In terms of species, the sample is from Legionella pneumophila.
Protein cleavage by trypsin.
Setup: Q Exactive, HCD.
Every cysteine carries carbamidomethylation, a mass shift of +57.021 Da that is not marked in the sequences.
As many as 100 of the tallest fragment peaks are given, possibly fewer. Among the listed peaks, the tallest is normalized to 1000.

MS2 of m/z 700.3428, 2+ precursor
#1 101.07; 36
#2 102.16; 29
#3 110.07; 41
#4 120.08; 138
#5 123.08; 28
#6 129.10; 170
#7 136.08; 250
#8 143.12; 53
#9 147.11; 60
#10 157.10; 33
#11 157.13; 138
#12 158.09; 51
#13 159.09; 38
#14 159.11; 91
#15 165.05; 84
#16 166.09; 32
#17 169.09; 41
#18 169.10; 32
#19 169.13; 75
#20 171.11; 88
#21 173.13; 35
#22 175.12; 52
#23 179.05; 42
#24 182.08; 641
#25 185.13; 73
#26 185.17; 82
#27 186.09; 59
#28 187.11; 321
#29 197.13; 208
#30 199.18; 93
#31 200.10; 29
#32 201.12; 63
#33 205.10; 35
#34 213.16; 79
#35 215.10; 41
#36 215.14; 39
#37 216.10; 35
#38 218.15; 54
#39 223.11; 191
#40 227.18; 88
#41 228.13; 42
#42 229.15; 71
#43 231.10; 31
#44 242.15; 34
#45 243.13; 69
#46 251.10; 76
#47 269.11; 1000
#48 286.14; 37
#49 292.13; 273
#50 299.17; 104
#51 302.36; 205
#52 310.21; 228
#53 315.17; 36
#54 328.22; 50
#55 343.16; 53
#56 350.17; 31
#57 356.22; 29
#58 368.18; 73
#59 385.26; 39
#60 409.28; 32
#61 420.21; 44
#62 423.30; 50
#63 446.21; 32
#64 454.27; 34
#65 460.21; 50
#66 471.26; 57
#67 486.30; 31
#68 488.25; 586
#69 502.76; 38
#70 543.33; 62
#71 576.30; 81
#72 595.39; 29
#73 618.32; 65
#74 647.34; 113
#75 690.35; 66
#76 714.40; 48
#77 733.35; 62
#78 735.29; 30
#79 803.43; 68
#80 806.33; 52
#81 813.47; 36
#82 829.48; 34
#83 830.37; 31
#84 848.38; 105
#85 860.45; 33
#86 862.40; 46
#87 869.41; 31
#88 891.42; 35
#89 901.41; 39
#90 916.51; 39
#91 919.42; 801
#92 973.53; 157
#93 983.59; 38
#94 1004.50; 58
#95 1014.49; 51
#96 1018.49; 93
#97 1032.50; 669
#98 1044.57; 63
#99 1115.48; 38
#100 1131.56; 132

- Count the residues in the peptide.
  Residue count: 13.

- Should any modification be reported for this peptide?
  No modification to report.

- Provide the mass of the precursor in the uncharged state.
  (m/z − 1.00728) × 2 = 1398.671 Da.

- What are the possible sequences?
  IGGDKFDDAIVSY
Probability: 99%

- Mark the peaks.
  imm(F)	120.08
imm(Y)	136.08
a2	143.12
internal AI-CO	157.13
internal VS-CO	159.11
internal VS-H2O	169.10
b2	171.11
y1	182.08
internal AI	185.13
internal IV-CO	185.17
internal VS	187.11
internal IV	213.16
b3	228.13
y2-H2O	251.10
y2	269.11
a4	315.17
b4	343.16
y3-H2O	350.17
y3	368.18
b9^2+	460.21
b5	471.26
b6	618.32
b7	733.35
b8-H2O	830.37
b8	848.38
a9	891.42
b9-H2O	901.41
b9	919.42
a10	1004.50
b10-H2O	1014.49
b10	1032.50
b11	1131.56

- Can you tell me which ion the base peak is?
  m/z 269.11 is identified as y2, representing the last 2 residues (SY), charge 1+.

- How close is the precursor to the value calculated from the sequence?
  Using the theoretical m/z of 700.3406, one obtains an error of +3.1 ppm.

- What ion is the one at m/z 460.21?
  The signal at m/z 460.21 is annotated b9^2+: the first 9 residues (IGGDKFDDA), charge 2+.

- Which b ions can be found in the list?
  b2, b3, b4, b5, b6, b7, b8, b9, b10 and b11.